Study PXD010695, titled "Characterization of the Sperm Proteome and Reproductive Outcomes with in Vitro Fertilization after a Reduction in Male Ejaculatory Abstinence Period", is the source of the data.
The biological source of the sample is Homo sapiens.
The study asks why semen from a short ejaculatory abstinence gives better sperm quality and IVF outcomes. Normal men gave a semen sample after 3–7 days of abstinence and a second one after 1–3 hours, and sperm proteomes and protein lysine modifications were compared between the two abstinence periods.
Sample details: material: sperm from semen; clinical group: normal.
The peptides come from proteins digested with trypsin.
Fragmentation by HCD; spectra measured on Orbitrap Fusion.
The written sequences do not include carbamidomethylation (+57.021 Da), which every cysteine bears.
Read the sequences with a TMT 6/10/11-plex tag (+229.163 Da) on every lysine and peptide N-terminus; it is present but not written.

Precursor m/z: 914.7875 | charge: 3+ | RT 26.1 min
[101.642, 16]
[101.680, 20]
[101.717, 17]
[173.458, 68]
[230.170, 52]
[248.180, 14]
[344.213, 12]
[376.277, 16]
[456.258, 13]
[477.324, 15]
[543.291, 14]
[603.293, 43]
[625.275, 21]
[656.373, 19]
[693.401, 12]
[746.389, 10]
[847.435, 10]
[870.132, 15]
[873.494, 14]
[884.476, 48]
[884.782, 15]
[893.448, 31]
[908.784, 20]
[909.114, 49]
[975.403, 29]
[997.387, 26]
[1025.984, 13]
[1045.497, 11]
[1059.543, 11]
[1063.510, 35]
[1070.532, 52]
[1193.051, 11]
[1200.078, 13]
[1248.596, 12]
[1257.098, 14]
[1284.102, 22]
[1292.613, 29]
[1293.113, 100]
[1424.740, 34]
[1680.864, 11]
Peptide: EATNTTSEPSAPSQDLLDLSPSPR (fairly confident, 90%)
Elemental formula: C112[13C]4H189N30[15N]O45; Monoisotopic mass: 2741.3558 Da; Precursor error: -5.5 ppm; Intensity explained: 32%; Backbone bonds with an ion: 8 of 23; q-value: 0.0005; Measured neutral mass: 2741.341 Da; Order not fixed by the main ion series: E1-T5, S7-E8, P9-A11, P12-L16, L17-D18, P21-R24
Ions assigned:
456.258  y4
543.291  y5
656.373  y6
884.476  y8
1424.740  y13
746.389  b5
847.435  b6
1063.510  b8
1045.497  b8-18
908.784  parent-18^3
909.114  parent-17^3
230.170  whole tag